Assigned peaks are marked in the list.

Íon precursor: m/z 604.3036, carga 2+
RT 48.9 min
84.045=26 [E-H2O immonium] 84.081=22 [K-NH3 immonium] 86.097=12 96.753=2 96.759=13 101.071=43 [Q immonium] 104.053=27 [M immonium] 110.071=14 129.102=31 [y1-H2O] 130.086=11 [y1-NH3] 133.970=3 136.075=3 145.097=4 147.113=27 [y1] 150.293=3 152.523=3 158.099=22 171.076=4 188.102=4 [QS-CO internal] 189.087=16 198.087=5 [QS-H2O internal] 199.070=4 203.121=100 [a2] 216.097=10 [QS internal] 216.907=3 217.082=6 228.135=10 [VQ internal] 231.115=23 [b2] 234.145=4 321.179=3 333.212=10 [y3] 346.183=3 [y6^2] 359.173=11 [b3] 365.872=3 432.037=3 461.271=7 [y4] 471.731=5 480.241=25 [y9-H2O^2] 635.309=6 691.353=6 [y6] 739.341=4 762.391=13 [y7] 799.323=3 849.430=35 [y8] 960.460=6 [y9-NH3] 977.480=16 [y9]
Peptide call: MVQSATEQSVK
Confidence: 0.99
Modified residues: none; Elemental formula: C49H86N14O19S; Precursor error: +1.0 ppm; Share of listed intensity explained: 77%; Cleavages seen: 7 of 10; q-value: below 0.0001; Protein match: SAM domain-containing protein (TRIADDRAFT_57123, B3S0P3); Stretches of unproven order: M1-V2, T6-E7, S9-V10

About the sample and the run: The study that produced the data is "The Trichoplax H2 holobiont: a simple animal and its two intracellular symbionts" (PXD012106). The sample is from Trichoplax sp. H2. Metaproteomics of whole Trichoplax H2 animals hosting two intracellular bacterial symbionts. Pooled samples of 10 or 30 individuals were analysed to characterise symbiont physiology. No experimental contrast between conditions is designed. Conditions of this sample: material: whole animals. The peptides result from digestion with trypsin. Data were collected with HCD fragmentation on Q Exactive.